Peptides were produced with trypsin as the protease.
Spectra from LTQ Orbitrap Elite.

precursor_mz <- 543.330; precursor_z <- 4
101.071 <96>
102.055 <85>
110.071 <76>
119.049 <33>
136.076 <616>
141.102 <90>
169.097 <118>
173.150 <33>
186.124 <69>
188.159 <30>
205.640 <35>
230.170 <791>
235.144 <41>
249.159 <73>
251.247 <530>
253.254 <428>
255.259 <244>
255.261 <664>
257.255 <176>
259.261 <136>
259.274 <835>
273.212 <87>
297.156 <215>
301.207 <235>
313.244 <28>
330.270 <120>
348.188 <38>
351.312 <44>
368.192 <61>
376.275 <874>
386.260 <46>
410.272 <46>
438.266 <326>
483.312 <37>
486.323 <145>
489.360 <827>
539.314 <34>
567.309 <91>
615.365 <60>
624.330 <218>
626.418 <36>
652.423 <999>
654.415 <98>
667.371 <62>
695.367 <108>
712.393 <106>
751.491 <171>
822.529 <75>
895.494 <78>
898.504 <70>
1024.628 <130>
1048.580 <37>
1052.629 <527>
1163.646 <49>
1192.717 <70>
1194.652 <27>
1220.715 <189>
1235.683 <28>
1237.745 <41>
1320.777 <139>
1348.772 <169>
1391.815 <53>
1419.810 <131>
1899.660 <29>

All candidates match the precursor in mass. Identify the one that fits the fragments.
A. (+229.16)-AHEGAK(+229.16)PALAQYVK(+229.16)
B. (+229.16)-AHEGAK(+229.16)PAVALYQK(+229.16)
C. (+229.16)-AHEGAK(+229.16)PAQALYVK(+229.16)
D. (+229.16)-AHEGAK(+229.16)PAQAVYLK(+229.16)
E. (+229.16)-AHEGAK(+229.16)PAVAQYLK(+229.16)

(+229.16)-AHEGAK(+229.16)PAQAVYLK(+229.16), choice D.

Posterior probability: 99%
Annotation: 101.071 [Imm-Q]; 102.055 [Imm-E]; 110.071 [Imm-H]; 136.076 [Imm-Y]; 141.102 [internal-PA-CO]; 169.097 [internal-PA]; 230.170 [intact tag]; 273.212 [a_1]; 297.156 [internal-PAQ]; 301.207 [b_1]; 348.188 [b_5++]; 368.192 [internal-PAQA]; 376.275 [y_1]; 410.272 [a_2]; 438.266 [b_2]; 486.323 [internal-GAK(+229.16)]; 489.360 [y_2]; 539.314 [a_3]; 567.309 [b_3]; 615.365 [internal-EGAK(+229.16)]; 624.330 [b_4]; 652.423 [y_3]; 654.415 [internal-K(+229.16)PAQ]; 667.371 [a_5]; 695.367 [b_5]; 751.491 [y_4]; 822.529 [y_5]; 1024.628 [a_6]; 1052.629 [b_6]; 1192.717 [a_8]; 1220.715 [b_8]; 1320.777 [a_9]; 1348.772 [b_9]; 1391.815 [a_10]; 1419.810 [b_10]